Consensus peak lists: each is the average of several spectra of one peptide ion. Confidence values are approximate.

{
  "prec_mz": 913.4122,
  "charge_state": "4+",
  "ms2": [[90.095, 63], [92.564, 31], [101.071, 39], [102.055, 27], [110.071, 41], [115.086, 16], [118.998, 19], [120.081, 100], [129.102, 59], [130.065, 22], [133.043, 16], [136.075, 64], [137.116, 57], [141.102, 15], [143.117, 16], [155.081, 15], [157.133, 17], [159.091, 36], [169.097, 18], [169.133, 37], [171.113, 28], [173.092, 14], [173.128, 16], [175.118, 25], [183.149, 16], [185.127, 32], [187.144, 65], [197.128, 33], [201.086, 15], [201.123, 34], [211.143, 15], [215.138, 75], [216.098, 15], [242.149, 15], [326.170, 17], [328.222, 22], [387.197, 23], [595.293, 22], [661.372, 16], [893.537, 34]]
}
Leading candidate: TILMPTLQAEC(+57.02)SLDLGC(+57.02)PVEEFN(+0.98)AFCDAHPDR [60%]
Annotation: 120.081 [imm(F)]; 215.138 [b2]; 187.144 [a2]; 110.071 [imm(H)]; 101.071 [imm(Q)]; 197.128 [b2-H2O]; 102.055 [imm(E)]; 175.118 [y1]; 387.197 [y3]; 328.222 [b3]; 595.293 [y5]; 326.170 [int PVE]; 133.043 [imm(C(cam))]

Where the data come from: Sample source (organism): Escherichia coli. Fragmentation | HCD.